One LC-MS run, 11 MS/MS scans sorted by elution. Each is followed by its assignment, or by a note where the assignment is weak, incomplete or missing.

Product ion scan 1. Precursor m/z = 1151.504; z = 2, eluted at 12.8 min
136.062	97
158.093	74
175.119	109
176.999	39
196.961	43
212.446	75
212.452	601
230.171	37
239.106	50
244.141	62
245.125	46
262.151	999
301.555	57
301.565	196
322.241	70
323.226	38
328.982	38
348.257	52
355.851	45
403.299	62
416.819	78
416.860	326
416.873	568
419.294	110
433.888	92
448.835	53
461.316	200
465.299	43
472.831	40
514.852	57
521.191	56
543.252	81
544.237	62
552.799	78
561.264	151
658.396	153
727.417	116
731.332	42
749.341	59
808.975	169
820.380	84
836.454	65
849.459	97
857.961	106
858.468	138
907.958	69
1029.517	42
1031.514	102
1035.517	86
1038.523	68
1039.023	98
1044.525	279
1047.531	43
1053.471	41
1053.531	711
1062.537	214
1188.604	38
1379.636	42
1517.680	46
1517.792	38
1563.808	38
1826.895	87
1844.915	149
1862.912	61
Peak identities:
mz,ion
262.151,y2
461.316,b1
658.396,b3-H3PO4
561.264,y5
175.119,y1
820.380,y8
543.252,y5-H2O
158.093,y1-NH3
244.141,y2-H2O
544.237,y5-NH3
749.341,y7
245.125,y2-NH3
1379.636,y14
731.332,y7-H2O
ID: [TMTpro]-RQS[Phospho]S[Phospho]GSTTNVASTPSDSR [low] or [TMTpro]-RQS[Phospho]SGS[Phospho]TTNVASTPSDSR [very low] or [TMTpro]-RQS[Phospho]SGSTT[Phospho]NVASTPSDSR [very low] or [TMTpro]-RQS[Phospho]SGST[Phospho]TNVASTPSDSR [very low]

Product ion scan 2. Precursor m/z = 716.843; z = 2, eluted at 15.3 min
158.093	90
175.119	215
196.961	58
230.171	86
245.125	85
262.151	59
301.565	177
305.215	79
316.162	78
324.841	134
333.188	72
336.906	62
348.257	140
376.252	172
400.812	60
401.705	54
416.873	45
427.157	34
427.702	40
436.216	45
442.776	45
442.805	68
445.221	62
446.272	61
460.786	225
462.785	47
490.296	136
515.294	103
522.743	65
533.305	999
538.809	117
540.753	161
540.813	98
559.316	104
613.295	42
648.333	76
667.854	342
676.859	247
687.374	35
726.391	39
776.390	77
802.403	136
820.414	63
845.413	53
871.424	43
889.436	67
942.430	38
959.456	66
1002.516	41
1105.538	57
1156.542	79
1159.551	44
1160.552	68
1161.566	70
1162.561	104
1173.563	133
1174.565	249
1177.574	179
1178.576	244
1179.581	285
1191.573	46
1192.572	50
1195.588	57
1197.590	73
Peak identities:
mz,ion
533.305,y5
667.854,prec-H3PO4++
175.119,y1
376.252,b1
348.257,a1
802.403,b5-H3PO4
490.296,b2
559.316,b3-H3PO4
515.294,y5-H2O
158.093,y1-NH3
245.125,y2-NH3
305.215,whole tag
316.162,y3-NH3
776.390,y7
648.333,y6
333.188,y3
889.436,b6-H3PO4
959.456,y9-H3PO4
446.272,y4
262.151,y2
845.413,y8-H3PO4
1002.516,b7-H3PO4
687.374,b4-H3PO4
ID: [TMTpro]-ANS[Phospho]QDSLASR [high]

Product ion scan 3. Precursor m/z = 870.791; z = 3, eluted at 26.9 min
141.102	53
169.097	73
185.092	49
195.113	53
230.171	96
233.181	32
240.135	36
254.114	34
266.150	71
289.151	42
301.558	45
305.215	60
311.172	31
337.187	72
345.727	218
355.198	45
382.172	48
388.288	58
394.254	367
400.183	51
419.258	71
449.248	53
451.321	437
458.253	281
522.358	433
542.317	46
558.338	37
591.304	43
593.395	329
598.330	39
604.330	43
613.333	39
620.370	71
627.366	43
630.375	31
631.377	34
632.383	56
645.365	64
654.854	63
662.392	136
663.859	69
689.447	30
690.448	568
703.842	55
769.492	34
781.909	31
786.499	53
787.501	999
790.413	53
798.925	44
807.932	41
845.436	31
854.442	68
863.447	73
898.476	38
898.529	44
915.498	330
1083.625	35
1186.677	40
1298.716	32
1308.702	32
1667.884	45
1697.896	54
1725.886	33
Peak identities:
mz,ion
787.501,y5
690.448,y4
451.321,y1
522.358,y2
394.254,y5++
915.498,b6-H3PO4
593.395,y3
458.253,b6-H3PO4++
345.727,y4++
662.392,b3
863.447,b14-H3PO4++
169.097,internal-PA
337.187,internal-PPAA
419.258,b1
266.150,internal-PPA
663.859,b10-H3PO4++
645.365,b3-NH3
305.215,whole tag
703.842,b10-H2O++
195.113,internal-PP
141.102,internal-PA-CO
400.183,internal-NTPS
185.092,internal-PS
898.529,y6-NH3
1186.677,y9
613.333,b9-H3PO4++
240.135,internal-PAA
1725.886,b14-H3PO4
311.172,internal-PVN
ID: [TMTpro]-NSRPSS[Phospho]PVNTPSSQPPAAK[TMTpro] [fairly high] or [TMTpro]-NSRPS[Phospho]SPVNTPSSQPPAAK[TMTpro] [very low]

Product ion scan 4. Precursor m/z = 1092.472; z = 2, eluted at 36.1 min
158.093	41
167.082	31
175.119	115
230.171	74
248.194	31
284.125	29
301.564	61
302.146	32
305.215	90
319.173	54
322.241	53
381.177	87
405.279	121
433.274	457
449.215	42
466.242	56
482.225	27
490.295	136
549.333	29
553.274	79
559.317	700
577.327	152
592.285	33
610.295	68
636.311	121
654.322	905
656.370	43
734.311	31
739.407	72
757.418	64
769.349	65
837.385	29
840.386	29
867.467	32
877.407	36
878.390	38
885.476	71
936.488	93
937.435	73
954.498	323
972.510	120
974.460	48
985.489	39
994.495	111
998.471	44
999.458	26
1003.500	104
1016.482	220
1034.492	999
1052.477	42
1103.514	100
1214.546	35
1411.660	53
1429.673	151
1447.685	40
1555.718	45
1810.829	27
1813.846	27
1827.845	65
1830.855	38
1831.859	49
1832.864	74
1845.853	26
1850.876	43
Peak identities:
mz,ion
1034.492,y10
654.322,y6
559.317,b3-H3PO4
433.274,b1
1016.482,y10-H2O
1429.673,y14-H3PO4
490.295,b2
405.279,a1
636.311,y6-H2O
175.119,y1
1103.514,y11-H3PO4
305.215,whole tag
381.177,internal-PPAD
553.274,y5
937.435,y9
885.476,b6-H3PO4
769.349,y7
757.418,b5-H3PO4
466.242,y4
319.173,y3
656.370,b4-H3PO4
449.215,y4-NH3
1052.477,b7-H3PO4
158.093,y1-NH3
302.146,y3-NH3
284.125,internal-PAD
837.385,b5-H2O
840.386,y8
482.225,internal-PPADT
ID: [TMTpro]-QGS[Phospho]PTQS[Phospho]PPADTSFGSR [fairly high]

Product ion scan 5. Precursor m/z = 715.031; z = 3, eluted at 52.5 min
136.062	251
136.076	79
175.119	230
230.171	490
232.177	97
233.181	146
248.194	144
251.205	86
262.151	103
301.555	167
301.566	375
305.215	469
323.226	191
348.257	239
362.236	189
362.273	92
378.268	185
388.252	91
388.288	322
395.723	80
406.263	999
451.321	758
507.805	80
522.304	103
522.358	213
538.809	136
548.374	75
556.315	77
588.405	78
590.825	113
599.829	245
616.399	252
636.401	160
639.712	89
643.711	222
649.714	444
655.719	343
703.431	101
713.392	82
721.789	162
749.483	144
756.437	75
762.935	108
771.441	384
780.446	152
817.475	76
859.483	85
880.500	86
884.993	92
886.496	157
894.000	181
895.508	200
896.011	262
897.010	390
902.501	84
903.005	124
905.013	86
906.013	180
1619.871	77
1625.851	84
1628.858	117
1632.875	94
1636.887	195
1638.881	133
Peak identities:
mz,ion
406.263,b1
451.321,y1
305.215,whole tag
616.399,b3
522.358,y2
378.268,a1
636.401,y3
886.496,b6-H3PO4
749.483,y4
703.431,b4
588.405,a3
817.475,b5
ID: [TMTpro]-TPLSNS[Phospho]RSS[Phospho]LNAK[TMTpro] [very low] or [TMTpro]-TPLSNS[Phospho]RS[Phospho]SLNAK[TMTpro] [very low] or [TMTpro]-TPLSNSRS[Phospho]S[Phospho]LNAK[TMTpro] [very low]

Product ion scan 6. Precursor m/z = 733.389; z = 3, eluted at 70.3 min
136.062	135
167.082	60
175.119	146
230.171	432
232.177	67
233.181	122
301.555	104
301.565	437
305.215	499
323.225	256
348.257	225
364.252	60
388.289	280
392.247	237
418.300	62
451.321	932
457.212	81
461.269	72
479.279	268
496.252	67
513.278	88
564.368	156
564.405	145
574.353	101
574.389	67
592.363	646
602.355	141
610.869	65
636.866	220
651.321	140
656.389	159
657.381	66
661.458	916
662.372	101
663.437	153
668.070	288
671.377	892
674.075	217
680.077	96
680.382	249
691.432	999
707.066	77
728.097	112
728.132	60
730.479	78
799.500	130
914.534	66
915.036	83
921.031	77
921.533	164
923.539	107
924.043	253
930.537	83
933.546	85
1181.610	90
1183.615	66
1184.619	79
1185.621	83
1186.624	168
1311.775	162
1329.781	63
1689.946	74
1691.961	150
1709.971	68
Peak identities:
mz,ion
691.432,b4
451.321,y1
661.458,y3
592.363,b3
305.215,whole tag
479.279,b2
392.247,b1
636.866,b10-H3PO4++
564.368,a3
663.437,a4
564.405,y2
602.355,b9++
574.353,b3-H2O
513.278,internal-PSTAR
730.479,y4-H3PO4
461.269,b2-H2O
364.252,a1
ID: [TMTpro]-SSLVPSTARS[Phospho]S[Phospho]PIK[TMTpro] [fairly high]

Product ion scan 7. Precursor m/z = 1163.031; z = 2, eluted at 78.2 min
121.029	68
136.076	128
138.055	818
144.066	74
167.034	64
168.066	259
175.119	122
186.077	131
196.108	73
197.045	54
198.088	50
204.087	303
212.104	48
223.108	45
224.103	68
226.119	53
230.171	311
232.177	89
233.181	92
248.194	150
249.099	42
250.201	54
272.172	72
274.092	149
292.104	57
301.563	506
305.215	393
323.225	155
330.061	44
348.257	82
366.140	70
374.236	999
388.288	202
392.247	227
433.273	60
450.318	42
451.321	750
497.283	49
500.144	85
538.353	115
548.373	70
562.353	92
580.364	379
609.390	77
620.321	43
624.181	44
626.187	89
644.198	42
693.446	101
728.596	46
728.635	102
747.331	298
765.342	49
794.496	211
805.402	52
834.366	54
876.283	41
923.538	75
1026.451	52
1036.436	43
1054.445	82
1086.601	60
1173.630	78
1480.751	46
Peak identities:
mz,ion
451.321,y1
305.215,whole tag
580.364,y2
747.331,b4-H3PO4
794.496,y4
136.076,Y immonium
693.446,y3
562.353,y2-H2O
1054.445,b7-H3PO4
1173.630,y7
923.538,y5
1086.601,y6
834.366,b5-H3PO4
1480.751,y10
ID: [+304.2071]-S[+79.9663]PC[+58.0055]DSGYSYETIEK[+304.2071] [medium] or [+304.2071]-SPC[+58.0055]DS[+79.9663]GYSYETIEK[+304.2071] [very low]

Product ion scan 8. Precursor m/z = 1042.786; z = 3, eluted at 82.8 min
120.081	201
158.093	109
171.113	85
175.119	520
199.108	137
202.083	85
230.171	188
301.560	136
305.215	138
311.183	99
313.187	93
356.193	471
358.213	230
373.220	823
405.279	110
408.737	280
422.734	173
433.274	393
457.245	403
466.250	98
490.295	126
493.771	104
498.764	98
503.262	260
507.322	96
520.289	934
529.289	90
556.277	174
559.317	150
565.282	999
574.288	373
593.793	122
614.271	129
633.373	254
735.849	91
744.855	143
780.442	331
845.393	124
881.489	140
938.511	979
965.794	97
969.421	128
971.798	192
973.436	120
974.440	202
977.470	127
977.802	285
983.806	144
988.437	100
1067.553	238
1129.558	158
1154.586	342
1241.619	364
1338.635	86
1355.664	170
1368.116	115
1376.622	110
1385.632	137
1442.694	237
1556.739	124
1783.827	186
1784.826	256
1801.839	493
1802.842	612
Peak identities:
mz,ion
938.511,y8
520.289,y4
373.220,y3
175.119,y1
356.193,y3-NH3
433.274,b1
574.288,b8-H3PO4++
1241.619,y11
1154.586,y10
780.442,y6
503.262,y4-NH3
1784.826,y17-H3PO4 isotope
633.373,y5
1067.553,y9
1442.694,y13
358.213,b4-H3PO4++
120.081,F immonium
1783.827,y17-H3PO4
422.734,b5-H3PO4++
1355.664,y12
559.317,b3-H3PO4
881.489,y7
305.215,whole tag
199.108,internal-PT
614.271,b8-H2O++
490.295,b2
1556.739,y14
405.279,a1
158.093,y1-NH3
466.250,b6-H3PO4++
1338.635,y12-NH3
202.083,internal-NS
171.113,internal-PT-CO
ID: [TMTpro]-QGS[Phospho]RESTDGS[Phospho]TNSNSSEGTFIFPTR [low] or [TMTpro]-QGS[Phospho]RESTDGST[Phospho]NSNSSEGTFIFPTR [very low] or [TMTpro]-QGS[Phospho]REST[Phospho]DGSTNSNSSEGTFIFPTR [very low] or [TMTpro]-QGS[Phospho]RES[Phospho]TDGSTNSNSSEGTFIFPTR [very low]

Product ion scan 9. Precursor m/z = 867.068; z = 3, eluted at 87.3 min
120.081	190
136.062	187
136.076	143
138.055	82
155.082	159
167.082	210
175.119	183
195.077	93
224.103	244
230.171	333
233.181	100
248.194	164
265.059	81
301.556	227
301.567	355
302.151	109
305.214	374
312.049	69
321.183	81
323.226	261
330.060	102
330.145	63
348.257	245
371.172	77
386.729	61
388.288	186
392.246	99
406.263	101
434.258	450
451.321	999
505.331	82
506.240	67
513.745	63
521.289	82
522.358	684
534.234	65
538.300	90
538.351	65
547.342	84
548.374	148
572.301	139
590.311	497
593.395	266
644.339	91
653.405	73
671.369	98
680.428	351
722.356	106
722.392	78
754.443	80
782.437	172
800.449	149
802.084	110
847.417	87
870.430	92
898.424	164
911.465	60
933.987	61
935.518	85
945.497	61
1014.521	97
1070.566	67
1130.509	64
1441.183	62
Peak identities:
mz,ion
451.321,y1
522.358,y2
590.311,b3-H3PO4
434.258,b1
305.214,whole tag
680.428,y4
593.395,y3
120.081,F immonium
898.424,b5
155.082,internal-PG
800.449,b5-H3PO4
136.076,Y immonium
302.151,internal-PGF
406.263,a1
870.430,a5
505.331,y2-NH3
521.289,b2
265.059,internal-S[Phospho]P
1070.566,y8
1130.509,b7-H3PO4
ID: [TMTpro]-ESS[Phospho]PLYS[Phospho]PGFSDSTSAAK[TMTpro] [fairly high] or [TMTpro]-ESS[Phospho]PLY[Phospho]SPGFSDSTSAAK[TMTpro] [very low]

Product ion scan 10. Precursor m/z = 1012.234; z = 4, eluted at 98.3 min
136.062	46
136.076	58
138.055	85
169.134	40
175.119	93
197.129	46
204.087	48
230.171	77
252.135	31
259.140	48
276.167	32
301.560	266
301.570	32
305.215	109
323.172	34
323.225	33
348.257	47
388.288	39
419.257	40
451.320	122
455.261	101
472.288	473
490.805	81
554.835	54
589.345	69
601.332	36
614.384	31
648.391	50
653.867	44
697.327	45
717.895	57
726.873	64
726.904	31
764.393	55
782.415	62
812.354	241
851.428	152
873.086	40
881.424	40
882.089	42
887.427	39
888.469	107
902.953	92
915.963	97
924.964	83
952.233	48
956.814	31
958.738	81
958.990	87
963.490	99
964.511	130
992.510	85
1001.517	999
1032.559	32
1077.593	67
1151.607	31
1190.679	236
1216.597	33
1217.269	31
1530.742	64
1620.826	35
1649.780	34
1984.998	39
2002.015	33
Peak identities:
mz,ion
1001.517,y17++
472.288,y4
1190.679,y10
851.428,y7
964.511,y8
305.215,whole tag
888.469,y15++
455.261,y4-NH3
175.119,y1
992.510,y17-H2O++
490.805,b3++
589.345,b5-H3PO4++
1077.593,y9
782.415,b8-H3PO4++
136.076,Y immonium
717.895,b7-H3PO4++
764.393,y6
554.835,b4++
259.140,y2-NH3
197.129,internal-PV
697.327,internal-PERGQE
653.867,b6-H3PO4++
169.134,internal-PV-CO
419.257,b1
1984.998,y17-NH3
601.332,y5
2002.015,y17
276.167,y2
ID: [TMTpro]-NK[TMTpro]EQS[Phospho]EQETS[Phospho]DPERGQEDLILSYEPVTR [low] or [TMTpro]-NK[TMTpro]EQS[Phospho]EQET[Phospho]SDPERGQEDLILSYEPVTR [low]

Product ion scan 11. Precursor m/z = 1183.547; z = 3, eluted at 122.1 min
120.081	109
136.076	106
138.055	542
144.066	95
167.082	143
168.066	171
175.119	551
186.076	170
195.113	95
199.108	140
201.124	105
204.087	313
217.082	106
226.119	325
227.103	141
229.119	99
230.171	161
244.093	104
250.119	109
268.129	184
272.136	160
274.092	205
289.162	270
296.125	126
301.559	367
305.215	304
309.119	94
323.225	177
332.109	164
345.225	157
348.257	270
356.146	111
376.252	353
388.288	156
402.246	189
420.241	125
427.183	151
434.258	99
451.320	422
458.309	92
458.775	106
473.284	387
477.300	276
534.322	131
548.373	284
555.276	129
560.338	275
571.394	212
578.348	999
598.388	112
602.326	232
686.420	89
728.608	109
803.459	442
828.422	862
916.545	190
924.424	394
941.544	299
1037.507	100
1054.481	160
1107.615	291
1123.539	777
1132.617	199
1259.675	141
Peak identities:
mz,ion
175.119,y1
924.424,b6
305.215,whole tag
941.544,y9
1107.615,y11-H3PO4
571.394,y5
345.225,y3
420.241,b1
1037.507,b7
458.309,y4
686.420,y6
ID: [TMTpro]-DTSSNDINGGVEPTPSTVST[Phospho]PS[Phospho]PSADLLGLR [low] or [TMTpro]-DTSSNDINGGVEPTPSTVS[Phospho]TPS[Phospho]PSADLLGLR [very low] or [TMTpro]-DTSSNDINGGVEPT[Phospho]PSTVSTPS[Phospho]PSADLLGLR [very low] or [TMTpro]-DTSSNDINGGVEPTPS[Phospho]TVSTPS[Phospho]PSADLLGLR [very low]

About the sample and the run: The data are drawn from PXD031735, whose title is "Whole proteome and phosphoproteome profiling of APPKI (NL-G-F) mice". Sample organism: Mus musculus. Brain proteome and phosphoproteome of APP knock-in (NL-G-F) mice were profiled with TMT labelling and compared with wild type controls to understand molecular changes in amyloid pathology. The sample: material: brain. Digestion protease: trypsin. Fragment spectra were generated by HCD and measured on Q Exactive HF.